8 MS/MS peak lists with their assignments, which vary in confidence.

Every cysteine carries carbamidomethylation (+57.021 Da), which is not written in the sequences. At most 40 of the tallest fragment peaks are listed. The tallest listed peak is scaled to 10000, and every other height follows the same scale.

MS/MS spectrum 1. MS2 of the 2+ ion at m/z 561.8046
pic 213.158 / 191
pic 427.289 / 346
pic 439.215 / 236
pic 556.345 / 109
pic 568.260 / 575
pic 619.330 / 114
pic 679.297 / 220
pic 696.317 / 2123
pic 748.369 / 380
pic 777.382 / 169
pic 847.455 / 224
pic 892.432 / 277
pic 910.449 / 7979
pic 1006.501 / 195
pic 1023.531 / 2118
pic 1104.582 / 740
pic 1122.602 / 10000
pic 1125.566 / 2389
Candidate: VIK[hydroxyisobutyryl]QEYEK - 90%
Mods: hydroxyisobutyrylation on K3
Peak labels: precursor = 1122.602; y6 = 910.449; y5 = 696.317; y7 = 1023.531; y4 = 568.260; b3 = 427.289; y6-H2O = 892.432; y3 = 439.215; b6 = 847.455; y5-NH3 = 679.297; y7-NH3 = 1006.501; b2 = 213.158

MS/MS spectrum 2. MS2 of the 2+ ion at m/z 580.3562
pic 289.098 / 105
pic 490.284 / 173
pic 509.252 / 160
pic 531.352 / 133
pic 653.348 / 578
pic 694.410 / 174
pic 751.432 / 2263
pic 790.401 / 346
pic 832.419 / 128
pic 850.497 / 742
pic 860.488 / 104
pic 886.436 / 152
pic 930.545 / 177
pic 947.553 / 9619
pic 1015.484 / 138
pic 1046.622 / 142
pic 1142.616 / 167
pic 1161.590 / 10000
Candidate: LVPVGYGIK[hydroxyisobutyryl]K - 80% or LVPVGYGIKK[hydroxyisobutyryl] - 5%
The peaks do not settle the modification site.
Peak labels under the best match: y8 = 947.553; y6 = 751.432; y7 = 850.497; y5 = 694.410; y9 = 1046.622; y4 = 531.352

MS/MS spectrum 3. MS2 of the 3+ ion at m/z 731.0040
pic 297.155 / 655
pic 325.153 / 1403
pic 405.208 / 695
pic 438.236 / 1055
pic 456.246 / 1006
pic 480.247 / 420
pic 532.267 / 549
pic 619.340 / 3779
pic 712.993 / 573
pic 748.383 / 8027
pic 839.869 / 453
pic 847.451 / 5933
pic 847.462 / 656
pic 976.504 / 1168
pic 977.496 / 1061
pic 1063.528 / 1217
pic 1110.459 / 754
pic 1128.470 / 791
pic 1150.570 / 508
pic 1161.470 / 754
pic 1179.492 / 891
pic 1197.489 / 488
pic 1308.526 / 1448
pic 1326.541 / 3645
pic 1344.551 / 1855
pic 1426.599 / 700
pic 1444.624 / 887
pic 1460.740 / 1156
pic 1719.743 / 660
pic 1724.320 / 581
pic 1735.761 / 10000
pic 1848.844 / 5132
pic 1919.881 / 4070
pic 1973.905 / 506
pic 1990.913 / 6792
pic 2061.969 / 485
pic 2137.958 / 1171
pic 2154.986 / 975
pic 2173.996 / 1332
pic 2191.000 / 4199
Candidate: EAAALGSHGSCSSEVEK[hydroxyisobutyryl]ETR - 90%
Mods: hydroxyisobutyrylation on K17
Peak labels: y15 = 1735.761; y5 = 748.383; y18 = 1990.913; y6 = 847.451; y16 = 1848.844; precursor = 2191.000; y17 = 1919.881; y4 = 619.340; b14-H2O = 1326.541; b14 = 1344.551; b4-H2O = 325.153; y8 = 1063.528; y7 = 976.504; b5-H2O = 438.236; b5 = 456.246; b12 = 1128.470; b12-H2O = 1110.459; y3 = 405.208; y8 2+ = 532.267; y9 = 1150.570; y18-NH3 = 1973.905; b13-H2O = 1197.489; y19 = 2061.969; y14 2+ = 839.869

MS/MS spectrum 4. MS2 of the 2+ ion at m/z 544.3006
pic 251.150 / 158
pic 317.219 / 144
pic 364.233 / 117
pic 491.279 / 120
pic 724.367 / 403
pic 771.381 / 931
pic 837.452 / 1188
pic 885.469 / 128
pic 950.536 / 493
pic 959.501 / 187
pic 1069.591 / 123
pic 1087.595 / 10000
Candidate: unknown

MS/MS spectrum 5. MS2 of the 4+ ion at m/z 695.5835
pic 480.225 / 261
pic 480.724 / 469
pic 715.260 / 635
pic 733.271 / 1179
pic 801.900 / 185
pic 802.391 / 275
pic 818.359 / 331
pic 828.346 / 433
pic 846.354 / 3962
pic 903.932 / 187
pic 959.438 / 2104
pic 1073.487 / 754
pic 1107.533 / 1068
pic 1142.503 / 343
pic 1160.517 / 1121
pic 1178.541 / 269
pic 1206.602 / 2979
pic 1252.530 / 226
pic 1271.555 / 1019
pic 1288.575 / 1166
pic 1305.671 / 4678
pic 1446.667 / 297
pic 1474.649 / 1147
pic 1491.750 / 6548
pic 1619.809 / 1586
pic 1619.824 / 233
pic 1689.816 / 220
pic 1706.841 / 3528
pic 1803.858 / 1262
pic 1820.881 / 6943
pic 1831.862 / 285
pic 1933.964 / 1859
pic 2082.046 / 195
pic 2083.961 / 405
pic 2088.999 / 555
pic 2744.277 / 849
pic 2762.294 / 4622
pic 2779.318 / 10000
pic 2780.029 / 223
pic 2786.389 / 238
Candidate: GDGFAAPGGQTGGSQPSPVCK[Lactyl]SHHRSK - 30%
Peak labels: y16 = 1820.881; y12 = 1491.750; y14 = 1706.841; y13 = 1619.809; y16-NH3 = 1803.858; y19-H2O = 2088.999; y14-NH3 = 1689.816; y13-NH3 2+ = 801.900

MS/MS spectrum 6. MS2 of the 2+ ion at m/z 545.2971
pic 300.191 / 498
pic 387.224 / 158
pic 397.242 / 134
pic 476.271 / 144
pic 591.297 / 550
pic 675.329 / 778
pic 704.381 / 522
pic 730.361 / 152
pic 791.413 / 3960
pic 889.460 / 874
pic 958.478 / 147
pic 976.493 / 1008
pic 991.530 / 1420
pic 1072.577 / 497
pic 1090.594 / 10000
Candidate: LSQVADISEK - 75%
Peak labels: y9 = 976.493; y8 = 889.460; y5 = 591.297; y9-H2O = 958.478; y4 = 476.271

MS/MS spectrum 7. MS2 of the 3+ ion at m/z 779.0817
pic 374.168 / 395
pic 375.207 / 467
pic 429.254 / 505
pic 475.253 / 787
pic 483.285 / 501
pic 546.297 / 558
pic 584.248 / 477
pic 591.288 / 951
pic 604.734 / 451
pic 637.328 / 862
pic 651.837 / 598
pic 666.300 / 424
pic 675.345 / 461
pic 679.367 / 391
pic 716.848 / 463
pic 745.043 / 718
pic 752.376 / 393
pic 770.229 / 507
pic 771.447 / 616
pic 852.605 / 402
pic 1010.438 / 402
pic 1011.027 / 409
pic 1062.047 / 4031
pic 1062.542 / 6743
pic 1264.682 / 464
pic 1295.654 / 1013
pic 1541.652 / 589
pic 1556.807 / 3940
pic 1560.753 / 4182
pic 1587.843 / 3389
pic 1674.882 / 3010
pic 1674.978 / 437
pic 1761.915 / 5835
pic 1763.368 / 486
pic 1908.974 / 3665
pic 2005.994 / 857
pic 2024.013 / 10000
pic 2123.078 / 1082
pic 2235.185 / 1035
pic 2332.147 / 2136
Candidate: VIVDFSSPNIAK[hydroxyisobutyryl]EMHVGHLR - 30%
Peak labels: y17 = 2024.013; y18 2+ 13C = 1062.542; y15 = 1761.915; y18 2+ = 1062.047; y16 = 1908.974; y13 = 1587.843; y14 = 1674.882; y18 = 2123.078; y17-H2O = 2005.994; int(IVDF) = 475.253; y17 3+ = 675.345; b12 2+ = 679.367

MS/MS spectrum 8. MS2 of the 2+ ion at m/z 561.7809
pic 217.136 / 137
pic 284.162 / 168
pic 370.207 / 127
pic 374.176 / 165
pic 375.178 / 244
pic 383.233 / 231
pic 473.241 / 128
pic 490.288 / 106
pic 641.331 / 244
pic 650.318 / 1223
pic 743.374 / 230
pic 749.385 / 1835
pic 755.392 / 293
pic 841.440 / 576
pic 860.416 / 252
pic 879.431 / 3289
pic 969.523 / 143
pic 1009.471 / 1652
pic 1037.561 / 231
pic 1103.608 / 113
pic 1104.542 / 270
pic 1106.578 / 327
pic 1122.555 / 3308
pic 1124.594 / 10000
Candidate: LMEVCK[hydroxyisobutyryl]EK - 85%
Mods: hydroxyisobutyrylation on K6
Peak labels: precursor = 1122.555; y5 = 749.385; y7 = 1009.471; y4 = 650.318; y6-H2O = 860.416; b3 = 374.176; a2 = 217.136; b4 = 473.241; y3 = 490.288

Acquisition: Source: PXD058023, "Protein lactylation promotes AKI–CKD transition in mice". Sample origin: Mus musculus. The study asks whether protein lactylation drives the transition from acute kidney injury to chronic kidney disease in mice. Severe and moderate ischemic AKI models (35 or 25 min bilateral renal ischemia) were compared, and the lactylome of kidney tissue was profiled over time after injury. The enzyme used for digestion was trypsin. Analysis was carried out on timsTOF Pro. Multiply charged fragments may be listed at their singly charged m/z, since the data were charge-deconvoluted.